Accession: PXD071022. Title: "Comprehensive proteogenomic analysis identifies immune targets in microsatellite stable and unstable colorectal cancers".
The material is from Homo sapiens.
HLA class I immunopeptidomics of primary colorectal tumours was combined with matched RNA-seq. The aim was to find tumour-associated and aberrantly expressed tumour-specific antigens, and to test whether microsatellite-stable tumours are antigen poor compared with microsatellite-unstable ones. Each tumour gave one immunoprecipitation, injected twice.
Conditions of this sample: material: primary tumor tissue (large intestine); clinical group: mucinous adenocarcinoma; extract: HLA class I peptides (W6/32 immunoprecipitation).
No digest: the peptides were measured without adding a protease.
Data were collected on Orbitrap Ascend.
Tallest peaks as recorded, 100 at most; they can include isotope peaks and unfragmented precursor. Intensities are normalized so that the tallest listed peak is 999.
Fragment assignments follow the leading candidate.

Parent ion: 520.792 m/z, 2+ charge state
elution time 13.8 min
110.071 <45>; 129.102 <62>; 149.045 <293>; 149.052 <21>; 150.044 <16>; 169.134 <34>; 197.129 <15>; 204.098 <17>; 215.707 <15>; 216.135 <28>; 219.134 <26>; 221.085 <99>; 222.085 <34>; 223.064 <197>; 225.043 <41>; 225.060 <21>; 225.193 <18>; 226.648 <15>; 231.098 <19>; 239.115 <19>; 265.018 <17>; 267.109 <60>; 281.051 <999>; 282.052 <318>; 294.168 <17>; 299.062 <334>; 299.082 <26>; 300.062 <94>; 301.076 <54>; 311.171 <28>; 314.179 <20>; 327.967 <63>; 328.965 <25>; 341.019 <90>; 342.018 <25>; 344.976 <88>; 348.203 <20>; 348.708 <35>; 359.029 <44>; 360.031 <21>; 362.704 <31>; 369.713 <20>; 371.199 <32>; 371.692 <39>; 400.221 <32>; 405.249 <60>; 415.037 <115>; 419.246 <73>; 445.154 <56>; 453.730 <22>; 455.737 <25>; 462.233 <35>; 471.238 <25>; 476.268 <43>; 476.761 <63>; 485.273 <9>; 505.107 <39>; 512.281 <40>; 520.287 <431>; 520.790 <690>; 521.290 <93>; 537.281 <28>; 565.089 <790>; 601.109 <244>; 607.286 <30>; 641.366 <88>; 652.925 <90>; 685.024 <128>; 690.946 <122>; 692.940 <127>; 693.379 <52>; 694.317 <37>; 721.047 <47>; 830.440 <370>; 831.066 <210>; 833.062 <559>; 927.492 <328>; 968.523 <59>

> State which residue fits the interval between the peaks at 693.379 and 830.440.
Observed 137.061, residue mass 137.059, matched to histidine (H).

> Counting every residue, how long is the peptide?
9 residues long.

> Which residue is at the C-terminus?
A, that is, alanine.

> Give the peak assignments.
* 110.07 = imm H
* 204.10 = y2
* 348.20 = b3
* 369.71 = b6^2+
* 400.22 = y4
* 419.25 = b7^2+
* 455.74 = y8-NH3^2+
* 476.27 = b8^2+
* 512.28 = precursor-NH3^2+
* 520.79 = precursor^2+
* 521.29 = precursor^2+ isotope
* 537.28 = y5
* 641.37 = b5
* 693.38 = y6
* 830.44 = y7
* 927.49 = y8

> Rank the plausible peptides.
* LPHRHPVNA [near certain]

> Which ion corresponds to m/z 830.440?
m/z 830.440 is assigned as y7, that is, the last 7 residues (HRHPVNA), charge 1+.

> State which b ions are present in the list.
b3, b5, b6, b7 and b8.

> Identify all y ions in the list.
y2, y4, y5, y6, y7 and y8.

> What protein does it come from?
DNA damage-binding protein 2 (DDB2, Q92466), residues 285 to 293.